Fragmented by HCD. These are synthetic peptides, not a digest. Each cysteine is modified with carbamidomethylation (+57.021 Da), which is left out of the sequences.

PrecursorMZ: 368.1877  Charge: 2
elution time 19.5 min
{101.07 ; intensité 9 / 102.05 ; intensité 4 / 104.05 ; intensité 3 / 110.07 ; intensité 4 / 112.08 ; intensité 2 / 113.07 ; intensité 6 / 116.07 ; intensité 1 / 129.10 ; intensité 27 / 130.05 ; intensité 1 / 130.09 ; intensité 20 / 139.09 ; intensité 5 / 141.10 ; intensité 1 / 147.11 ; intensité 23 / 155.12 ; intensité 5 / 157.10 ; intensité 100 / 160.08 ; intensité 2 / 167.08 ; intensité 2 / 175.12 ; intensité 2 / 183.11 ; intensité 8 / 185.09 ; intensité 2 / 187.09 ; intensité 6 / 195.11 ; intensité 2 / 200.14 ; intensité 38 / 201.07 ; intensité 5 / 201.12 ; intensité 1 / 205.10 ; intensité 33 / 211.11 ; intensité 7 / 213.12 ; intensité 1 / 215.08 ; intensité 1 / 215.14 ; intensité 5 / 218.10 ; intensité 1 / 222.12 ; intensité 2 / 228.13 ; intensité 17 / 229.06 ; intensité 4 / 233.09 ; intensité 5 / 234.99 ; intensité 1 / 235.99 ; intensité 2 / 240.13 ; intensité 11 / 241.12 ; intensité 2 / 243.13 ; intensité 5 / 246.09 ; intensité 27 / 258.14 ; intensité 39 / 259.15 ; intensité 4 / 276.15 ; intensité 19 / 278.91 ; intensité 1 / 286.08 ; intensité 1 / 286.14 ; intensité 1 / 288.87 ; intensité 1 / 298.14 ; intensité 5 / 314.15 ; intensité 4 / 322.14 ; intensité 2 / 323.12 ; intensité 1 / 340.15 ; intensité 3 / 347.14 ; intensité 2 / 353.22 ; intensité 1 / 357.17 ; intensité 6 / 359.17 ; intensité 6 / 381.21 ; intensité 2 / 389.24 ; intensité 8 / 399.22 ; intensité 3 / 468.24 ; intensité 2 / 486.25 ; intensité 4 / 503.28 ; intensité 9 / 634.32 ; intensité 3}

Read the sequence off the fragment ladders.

Neutral mass 734.361 Da (precursor m/z 368.1877, 2+).

Beginning at water plus a proton (19.018), read the y ions from the C-terminus:
y1 147.11: +128.09 = K
y2 276.15: +129.04 = E
y3 389.24: +113.09 = L/I
y4 503.28: +114.04 = N
y5 634.32: +131.04 = M
Step from the final y ion to the whole peptide (MH+): 101.05 = T

The b ladder begins at 1.007 (a proton) and is read from the N-terminus:
b2 233.09: +232.08 = a gap, perhaps M + T
b3 347.14: +114.05 = N
How far from the last b ion to MH+ minus water? 370.22 = residues left unassigned

The sequence assigned to this spectrum is TMNLEK, and its computed mass is 734.363 Da. The ladders do not distinguish L from I.

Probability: 0.98
Fragment assignments: y1 (147.11) | y2 (276.15) | y3 (389.24) | y4 (503.28) | y5 (634.32) | b2 (233.09) | b3 (347.14) | y1-H2O (129.10) | y1-NH3 (130.09) | y2-H2O (258.14) | y4-NH3 (486.25) | b2-H2O (215.08) | a2 (205.10) | internal-NLE (357.17) | internal-MNL (359.17) | imm. E (102.05) | imm. M (104.05)